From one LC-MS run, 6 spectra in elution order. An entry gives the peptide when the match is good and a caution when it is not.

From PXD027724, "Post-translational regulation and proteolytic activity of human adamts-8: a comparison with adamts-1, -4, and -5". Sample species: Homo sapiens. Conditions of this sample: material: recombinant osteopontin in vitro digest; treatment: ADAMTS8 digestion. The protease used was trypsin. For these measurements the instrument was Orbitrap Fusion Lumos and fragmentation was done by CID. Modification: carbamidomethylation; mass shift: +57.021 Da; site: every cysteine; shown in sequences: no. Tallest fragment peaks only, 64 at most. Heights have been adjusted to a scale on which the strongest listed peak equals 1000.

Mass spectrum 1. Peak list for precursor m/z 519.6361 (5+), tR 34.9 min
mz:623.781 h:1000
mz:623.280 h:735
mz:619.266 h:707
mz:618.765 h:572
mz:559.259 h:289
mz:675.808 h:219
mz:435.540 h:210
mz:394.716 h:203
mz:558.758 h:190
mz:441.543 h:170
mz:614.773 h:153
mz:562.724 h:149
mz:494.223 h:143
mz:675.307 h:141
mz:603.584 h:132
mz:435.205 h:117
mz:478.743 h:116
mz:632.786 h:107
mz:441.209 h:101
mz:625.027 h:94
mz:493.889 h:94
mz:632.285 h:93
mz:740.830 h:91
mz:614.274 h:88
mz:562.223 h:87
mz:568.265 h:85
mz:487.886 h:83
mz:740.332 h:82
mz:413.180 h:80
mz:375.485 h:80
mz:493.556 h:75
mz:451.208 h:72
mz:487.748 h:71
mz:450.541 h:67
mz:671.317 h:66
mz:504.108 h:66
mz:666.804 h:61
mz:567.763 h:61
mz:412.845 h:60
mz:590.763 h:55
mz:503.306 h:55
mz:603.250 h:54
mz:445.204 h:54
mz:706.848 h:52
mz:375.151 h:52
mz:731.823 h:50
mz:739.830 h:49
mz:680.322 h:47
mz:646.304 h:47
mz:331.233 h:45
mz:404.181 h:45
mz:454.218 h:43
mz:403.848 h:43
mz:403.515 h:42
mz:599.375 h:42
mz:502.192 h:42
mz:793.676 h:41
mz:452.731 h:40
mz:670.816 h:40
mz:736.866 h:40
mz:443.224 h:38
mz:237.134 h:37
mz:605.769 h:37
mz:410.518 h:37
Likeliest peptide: VHKECCHGDLLECAD(-18.01)DRADLAK
P(correct): 30%
Not ruled out: none
Observed mass: 2593.144 Da
Explained peaks: 623.781: y11++ M+1, 623.280: y11++, 619.266: b10++ M+1, 618.765: b10++, 675.808: b11++ M+1, 394.716: y7++, 558.758: y10++, 494.223: b12+++ M+2, 675.307: b11++, 478.743: y9++, 493.889: b12+++ M+1, 740.830: b12++ M+2, 614.274: y11-H2O++, 562.223: b9++, 740.332: b12++ M+1, 413.180: b10+++ M+1, 493.556: b12+++, 450.541: b11+++, 671.317: y12-H2O++ M+1, 412.845: b10+++, 375.151: b9+++, 739.830: b12++, 331.233: y3, 670.816: y12-H2O++, 443.224: y8++, 237.134: b2

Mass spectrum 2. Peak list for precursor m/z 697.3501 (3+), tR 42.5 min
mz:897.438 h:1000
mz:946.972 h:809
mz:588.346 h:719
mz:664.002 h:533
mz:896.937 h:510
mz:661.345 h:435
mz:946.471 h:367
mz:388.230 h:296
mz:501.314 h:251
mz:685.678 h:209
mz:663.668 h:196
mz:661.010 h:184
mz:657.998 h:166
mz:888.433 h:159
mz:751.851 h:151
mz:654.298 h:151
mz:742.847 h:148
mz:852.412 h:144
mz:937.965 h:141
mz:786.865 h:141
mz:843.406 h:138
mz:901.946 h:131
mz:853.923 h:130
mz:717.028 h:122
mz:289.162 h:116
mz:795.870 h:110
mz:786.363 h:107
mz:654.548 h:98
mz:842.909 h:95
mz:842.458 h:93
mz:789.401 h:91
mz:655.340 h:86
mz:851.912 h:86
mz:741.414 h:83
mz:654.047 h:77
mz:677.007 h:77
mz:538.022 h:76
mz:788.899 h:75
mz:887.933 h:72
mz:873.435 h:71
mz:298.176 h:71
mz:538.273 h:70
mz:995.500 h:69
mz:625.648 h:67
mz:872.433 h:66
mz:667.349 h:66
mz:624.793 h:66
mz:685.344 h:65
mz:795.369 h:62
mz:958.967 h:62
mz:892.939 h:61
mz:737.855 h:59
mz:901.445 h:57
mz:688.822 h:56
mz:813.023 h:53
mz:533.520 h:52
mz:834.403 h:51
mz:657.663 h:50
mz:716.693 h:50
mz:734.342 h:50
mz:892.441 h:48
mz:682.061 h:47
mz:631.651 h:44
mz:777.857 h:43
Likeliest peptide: TPVSEKVTKCCT(-18.01)ESLVNR
P(correct): 50%
Not ruled out: TPVSEKVTKCCTE(-18.01)SLVNR (40%)
The site of the modification is ambiguous.
Protein: Albumin (ALB, P02769)
Observed mass: 2089.028 Da
Explained peaks (top candidate): 897.438: y15++ M+1, 946.972: y16++ M+1, 588.346: y5, 896.937: y15++, 946.471: y16++, 388.230: y3, 501.314: y4, 663.668: y17+++, 751.851: b13++, 742.847: b13-H2O++, 852.412: b15++ M+1, 937.965: y16-NH3++, 786.865: b14-H2O++ M+1, 843.406: b15-H2O++ M+1, 289.162: y2, 795.870: b14++ M+1, 786.363: b14-H2O++, 842.909: b15-H2O++, 842.458: b8, 789.401: y13++ M+1, 851.912: b15++, 741.414: b7, 788.899: y13++, 887.933: y15-H2O++, 298.176: b3, 624.793: y10++, 795.369: b14++, 892.939: b16-NH3++, 901.445: b16++, 892.441: b16-H2O++

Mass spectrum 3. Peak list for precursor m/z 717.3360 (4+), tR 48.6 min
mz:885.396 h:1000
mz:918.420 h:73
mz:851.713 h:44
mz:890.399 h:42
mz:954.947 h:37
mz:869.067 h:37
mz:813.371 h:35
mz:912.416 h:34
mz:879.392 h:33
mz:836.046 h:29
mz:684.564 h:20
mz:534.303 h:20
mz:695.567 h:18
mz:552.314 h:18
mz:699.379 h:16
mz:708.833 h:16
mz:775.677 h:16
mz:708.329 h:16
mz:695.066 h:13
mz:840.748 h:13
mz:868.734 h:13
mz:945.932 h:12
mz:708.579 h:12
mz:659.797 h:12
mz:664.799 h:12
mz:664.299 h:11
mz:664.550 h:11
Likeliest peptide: no confident match
Observed mass: 2865.315 Da

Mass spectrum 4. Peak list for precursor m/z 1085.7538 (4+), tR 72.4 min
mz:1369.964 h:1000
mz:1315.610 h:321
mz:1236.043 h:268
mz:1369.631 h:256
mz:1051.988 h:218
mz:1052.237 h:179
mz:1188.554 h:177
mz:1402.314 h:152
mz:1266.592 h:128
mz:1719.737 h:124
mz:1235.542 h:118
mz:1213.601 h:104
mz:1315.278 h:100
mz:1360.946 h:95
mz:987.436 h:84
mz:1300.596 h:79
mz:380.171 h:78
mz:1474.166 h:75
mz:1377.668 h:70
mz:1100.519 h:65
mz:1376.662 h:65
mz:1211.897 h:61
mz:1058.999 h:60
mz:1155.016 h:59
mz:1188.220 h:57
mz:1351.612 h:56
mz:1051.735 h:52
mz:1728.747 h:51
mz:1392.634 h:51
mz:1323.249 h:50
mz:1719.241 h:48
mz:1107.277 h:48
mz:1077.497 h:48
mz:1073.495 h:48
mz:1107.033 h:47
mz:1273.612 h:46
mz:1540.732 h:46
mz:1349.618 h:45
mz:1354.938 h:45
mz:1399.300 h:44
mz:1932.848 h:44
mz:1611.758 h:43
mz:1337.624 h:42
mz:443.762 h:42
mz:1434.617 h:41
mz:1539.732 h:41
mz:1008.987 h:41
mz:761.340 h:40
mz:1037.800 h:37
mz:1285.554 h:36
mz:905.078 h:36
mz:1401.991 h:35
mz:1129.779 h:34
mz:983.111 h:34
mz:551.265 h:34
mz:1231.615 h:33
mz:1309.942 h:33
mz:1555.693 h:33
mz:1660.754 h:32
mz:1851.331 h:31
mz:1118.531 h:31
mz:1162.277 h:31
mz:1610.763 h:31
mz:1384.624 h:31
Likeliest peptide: no confident match
Observed mass: 4338.986 Da

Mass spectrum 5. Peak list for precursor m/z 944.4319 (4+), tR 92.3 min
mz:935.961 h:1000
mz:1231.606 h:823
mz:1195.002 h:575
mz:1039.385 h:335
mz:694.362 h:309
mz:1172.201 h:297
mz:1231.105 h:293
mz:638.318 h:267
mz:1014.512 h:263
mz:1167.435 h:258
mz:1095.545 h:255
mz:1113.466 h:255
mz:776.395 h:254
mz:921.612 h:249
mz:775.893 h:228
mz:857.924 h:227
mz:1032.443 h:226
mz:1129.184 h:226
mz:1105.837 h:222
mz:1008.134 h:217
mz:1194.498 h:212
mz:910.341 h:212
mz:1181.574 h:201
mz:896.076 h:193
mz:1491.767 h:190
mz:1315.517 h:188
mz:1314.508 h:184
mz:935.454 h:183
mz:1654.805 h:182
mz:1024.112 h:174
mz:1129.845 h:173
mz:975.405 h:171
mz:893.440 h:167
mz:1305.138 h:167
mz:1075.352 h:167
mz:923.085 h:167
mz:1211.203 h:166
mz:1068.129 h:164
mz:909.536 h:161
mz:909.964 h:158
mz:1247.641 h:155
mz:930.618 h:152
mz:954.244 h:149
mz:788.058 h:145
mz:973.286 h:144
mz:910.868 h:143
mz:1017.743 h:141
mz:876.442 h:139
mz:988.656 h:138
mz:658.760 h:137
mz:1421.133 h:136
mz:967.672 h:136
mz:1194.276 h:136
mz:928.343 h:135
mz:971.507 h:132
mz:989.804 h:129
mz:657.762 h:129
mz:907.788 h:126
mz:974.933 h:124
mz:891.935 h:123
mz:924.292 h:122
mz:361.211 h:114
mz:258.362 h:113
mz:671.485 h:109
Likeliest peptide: not identified
Observed mass: 3773.698 Da

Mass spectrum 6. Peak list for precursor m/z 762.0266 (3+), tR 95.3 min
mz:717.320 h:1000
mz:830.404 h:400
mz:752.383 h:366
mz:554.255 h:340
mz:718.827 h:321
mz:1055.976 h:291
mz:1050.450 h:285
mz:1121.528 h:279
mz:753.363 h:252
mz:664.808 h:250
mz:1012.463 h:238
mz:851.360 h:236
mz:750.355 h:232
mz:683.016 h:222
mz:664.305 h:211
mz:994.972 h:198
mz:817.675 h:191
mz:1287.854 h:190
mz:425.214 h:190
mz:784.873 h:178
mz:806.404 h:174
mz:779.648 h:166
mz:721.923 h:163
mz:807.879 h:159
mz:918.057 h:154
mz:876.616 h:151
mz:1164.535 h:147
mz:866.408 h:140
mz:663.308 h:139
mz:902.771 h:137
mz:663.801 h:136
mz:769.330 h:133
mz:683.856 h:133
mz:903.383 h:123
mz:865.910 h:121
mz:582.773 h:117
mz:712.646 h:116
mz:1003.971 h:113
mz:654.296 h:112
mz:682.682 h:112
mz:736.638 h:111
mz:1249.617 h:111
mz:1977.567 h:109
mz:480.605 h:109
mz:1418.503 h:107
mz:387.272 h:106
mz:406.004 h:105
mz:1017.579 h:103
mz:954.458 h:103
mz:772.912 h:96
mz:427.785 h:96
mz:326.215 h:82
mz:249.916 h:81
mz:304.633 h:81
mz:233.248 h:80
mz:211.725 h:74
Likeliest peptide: NYQ(-17.03)EAKDAFLGSFLYEYSR
P(correct): 25%
Not ruled out: N(-17.03)YQEAKDAFLGSFLYEYSR (10%)
The site of the modification is ambiguous.
Observed mass: 2283.058 Da
Explained peaks (top candidate): 717.320: b6, 830.404: y6, 554.255: y4, 718.827: b13-H2O++, 1050.450: b9, 1121.528: y9, 994.972: y17-H2O++, 425.214: y3, 866.408: b15++ M+1, 903.383: b8, 865.910: b15++, 1003.971: y17++, 654.296: b12++